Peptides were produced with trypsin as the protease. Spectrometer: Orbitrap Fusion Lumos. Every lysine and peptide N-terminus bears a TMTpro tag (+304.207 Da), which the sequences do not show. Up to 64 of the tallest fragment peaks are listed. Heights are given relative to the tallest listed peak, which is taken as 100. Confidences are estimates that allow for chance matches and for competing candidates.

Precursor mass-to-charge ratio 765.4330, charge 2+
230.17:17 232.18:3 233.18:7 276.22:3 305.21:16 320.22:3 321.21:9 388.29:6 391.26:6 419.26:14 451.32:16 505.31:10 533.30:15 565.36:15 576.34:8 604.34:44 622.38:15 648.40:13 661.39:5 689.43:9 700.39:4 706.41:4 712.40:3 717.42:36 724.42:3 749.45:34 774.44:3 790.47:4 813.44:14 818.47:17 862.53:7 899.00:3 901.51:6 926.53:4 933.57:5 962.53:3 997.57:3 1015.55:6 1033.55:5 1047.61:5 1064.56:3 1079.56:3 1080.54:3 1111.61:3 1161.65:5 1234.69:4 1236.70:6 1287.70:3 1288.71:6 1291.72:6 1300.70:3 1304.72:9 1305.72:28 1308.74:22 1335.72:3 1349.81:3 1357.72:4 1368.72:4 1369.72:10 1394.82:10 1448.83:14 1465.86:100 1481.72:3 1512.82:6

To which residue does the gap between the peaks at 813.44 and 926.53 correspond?
Peak-to-peak difference 113.09; matches leucine or isoleucine (L/I), residue mass 113.08.

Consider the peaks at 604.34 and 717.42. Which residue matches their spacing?
gap=113.08; residue=leucine or isoleucine (L/I); residue mass=113.08

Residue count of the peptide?
Residues: 8.

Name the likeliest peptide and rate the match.
NNAITM[+15.9949]NK
Estimated confidence: 99%

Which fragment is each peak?
451.32	y1
565.36	y2
712.40	y3
813.44	y4
926.53	y5
997.57	y6
1111.61	y7
419.26	b1
533.30	b2
604.34	b3
717.42	b4
818.47	b5
648.40	y3-CH4SO
749.45	y4-CH4SO
862.53	y5-CH4SO
933.57	y6-CH4SO
1047.61	y7-CH4SO
700.39	b4-NH3
901.51	b6-CH4SO
1015.55	b7-CH4SO
391.26	a1
505.31	a2
576.34	a3
689.43	a4
790.47	a5
305.21	intact tag

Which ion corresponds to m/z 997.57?
Ion: y6. m/z: 997.57. Corresponds to the last 6 residues (AITMNK), charge 1+.

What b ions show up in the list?
b1, b2, b3, b4 and b5.

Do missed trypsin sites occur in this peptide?
No site was missed.